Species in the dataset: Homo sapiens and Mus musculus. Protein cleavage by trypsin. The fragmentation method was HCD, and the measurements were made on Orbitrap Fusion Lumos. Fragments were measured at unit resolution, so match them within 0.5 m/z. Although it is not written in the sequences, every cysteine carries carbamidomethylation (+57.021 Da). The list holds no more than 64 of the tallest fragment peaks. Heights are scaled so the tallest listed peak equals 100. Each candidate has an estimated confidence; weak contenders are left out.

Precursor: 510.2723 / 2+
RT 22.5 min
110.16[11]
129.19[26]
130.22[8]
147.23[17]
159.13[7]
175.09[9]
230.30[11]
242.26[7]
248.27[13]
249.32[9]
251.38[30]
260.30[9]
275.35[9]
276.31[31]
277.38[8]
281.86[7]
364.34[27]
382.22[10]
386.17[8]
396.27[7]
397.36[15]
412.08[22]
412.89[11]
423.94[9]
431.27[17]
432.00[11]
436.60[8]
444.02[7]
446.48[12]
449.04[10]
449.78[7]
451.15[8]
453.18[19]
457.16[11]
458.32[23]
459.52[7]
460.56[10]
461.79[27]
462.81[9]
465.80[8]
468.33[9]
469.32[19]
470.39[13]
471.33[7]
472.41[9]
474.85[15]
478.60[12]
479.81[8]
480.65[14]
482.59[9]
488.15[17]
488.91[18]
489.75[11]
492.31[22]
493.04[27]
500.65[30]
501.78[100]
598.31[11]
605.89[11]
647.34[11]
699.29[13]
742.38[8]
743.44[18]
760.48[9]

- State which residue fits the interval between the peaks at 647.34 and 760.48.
  A difference of 113.14 is observed; it matches leucine or isoleucine (L/I), residue mass 113.08.

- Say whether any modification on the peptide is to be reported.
  No modification to report.

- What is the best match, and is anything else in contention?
  ASTLKDEQK
Probability correct: 99%

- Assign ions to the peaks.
  147.23 = y1, 275.35 = y2, 647.34 = y5, 760.48 = y6, 431.27 = y7++, 474.85 = y8++, 159.13 = b2, 386.17 = y3-H2O, 742.38 = y6-H2O, 242.26 = b3-H2O, 598.31 = b6-H2O, 260.30 = b3 or y4++

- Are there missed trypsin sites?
  1 (after K5).

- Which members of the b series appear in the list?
  b2.